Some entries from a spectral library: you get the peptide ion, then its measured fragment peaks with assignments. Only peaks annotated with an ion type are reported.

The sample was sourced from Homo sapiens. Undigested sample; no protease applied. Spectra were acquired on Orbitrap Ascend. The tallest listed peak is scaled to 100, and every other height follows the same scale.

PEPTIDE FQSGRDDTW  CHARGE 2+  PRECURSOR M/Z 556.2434
120.0808 (41) immonium F
205.0970 (6) y1
259.1083 (5) b2-NH3
276.1343 (14) b2
749.3207 (8) y6
806.3420 (8) b7
836.3535 (100) y7
907.3931 (12) b8
946.4055 (11) y8-H2O
947.3837 (17) y8-NH3
964.4084 (6) y8
Confidence in the match: 0.99